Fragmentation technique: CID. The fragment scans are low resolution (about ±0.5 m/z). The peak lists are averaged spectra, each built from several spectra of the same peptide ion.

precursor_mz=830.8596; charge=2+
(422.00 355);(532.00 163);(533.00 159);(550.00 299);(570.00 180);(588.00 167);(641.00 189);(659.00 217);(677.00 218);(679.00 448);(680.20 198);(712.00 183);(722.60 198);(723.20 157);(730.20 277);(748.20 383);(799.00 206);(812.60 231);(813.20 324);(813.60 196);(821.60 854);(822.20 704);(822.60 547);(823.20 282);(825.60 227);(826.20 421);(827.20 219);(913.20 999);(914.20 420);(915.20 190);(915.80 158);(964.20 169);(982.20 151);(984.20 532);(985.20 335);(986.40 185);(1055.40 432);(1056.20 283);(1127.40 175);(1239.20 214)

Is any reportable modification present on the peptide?
Yes, modified as follows: oxidation on M14.

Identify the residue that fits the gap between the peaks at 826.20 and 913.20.
Measured gap 87.00 versus residue mass 87.03: a match to serine (S).

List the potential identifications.
DTSSGSAAASFEQM(ox)QK (secure)

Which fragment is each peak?
913.20  y7
821.60  p-18(2+)
984.20  y8
679.00  y5
1055.40  y9
826.20  y6
914.20  y7 M+1
748.20  b9
422.00  y3
985.20  y8 M+1
550.00  y4
730.20  b9-18
827.20  y6 M+1
677.00  b8
659.00  b8-18
1239.20  b13
722.60  y14(2+)
964.20  b11-18
588.00  b7-18
532.00  y4-18
982.20  b11

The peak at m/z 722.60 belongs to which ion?
m/z: 722.60 | Ion: y14(2+) | Description: the last 14 residues (SSGSAAASFEQMQK), charge 2+

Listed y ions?
y3, y4, y5, y6, y7, y8, y9 and y14.

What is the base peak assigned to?
The peak at m/z 913.20 belongs to y7, i.e. the last 7 residues (SFEQMQK), charge 1+.

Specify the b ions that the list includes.
b8, b9, b11 and b13.